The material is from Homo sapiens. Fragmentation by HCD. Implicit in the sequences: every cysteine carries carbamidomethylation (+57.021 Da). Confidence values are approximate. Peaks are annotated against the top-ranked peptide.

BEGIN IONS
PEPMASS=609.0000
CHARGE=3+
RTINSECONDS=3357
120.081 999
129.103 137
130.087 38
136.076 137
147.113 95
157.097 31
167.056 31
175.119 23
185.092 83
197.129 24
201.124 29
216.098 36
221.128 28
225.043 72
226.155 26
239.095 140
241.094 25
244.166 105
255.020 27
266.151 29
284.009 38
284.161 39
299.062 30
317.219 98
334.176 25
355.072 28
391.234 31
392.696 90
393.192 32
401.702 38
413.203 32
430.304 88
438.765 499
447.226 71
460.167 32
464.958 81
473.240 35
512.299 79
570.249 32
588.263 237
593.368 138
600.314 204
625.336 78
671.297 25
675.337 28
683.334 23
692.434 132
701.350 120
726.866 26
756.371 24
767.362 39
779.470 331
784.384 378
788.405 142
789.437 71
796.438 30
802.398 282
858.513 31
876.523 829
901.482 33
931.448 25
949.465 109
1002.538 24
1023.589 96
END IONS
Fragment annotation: {"y1 +K": 147.113, "y3 +GL": 317.219, "y4 +I": 430.304, "y5 +Y": 593.368, "y6 +V": 692.434, "y7 +S": 779.470, "y8 +P": 876.523, "y8^2+": 438.765, "y9 +F": 1023.589, "y9^2+": 512.299, "b4": 473.240, "b5 +D": 588.263, "b6 +I": 701.350, "b7 +T": 802.398, "b7^2+": 401.702, "b8 +F": 949.465, "y1-H2O": 129.103, "y1-NH3": 130.087, "y8-H2O": 858.513, "b5-H2O": 570.249, "b6-H2O": 683.334, "b7-H2O": 784.384, "b7-H2O^2+": 392.696, "b7-NH3^2+": 393.192, "b8-H2O": 931.448, "internal PS-CO": 157.097, "internal PS": 185.092, "internal NT": 216.098, "internal PSV-H2O": 266.151, "internal PSV": 284.161, "internal YIG": 334.176, "internal PSVY": 447.226, "internal NTED": 460.167, "Imm-F": 120.081, "Imm-Y": 136.076}
Best candidate: KNTEDITFPSVYIGLK
Conf.: very high
Other possibilities: none close
Mods: none
Molecular formula: C84H133N19O26
Share of listed intensity explained: 79%
Organism: Homo sapiens